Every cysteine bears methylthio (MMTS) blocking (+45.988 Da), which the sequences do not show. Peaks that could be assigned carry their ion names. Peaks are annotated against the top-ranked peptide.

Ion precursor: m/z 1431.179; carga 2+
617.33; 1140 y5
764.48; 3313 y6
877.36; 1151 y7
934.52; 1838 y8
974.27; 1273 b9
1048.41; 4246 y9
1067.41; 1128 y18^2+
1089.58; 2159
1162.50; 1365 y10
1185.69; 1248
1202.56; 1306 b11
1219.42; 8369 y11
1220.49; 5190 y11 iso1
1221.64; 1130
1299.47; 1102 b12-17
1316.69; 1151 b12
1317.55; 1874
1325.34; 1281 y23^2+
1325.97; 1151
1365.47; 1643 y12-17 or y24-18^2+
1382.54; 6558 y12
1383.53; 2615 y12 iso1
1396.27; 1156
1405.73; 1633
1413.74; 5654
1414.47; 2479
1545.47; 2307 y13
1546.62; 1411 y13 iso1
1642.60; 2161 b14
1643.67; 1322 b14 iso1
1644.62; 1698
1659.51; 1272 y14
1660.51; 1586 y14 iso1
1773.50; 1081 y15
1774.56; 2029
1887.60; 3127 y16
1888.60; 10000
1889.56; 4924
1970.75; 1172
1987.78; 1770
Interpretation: LVQANSDFVNNNYYGNNGIFNEVQK
Posterior probability: 0.50
Not ruled out: LVQANSDFVNNNYYGNNGLFNEVQK, probability 0.50
Mass alone cannot separate the I and L versions.
Neutral mass: 2860.343 Da

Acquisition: The sample material stems from Bemisia tabaci. Recorded for this sample: material: whole adult insects; medium: cotton seedlings. The enzyme used for digestion was trypsin. Source instrument: LTQ Orbitrap Velos. Expect fragment mass errors of up to 0.5 m/z.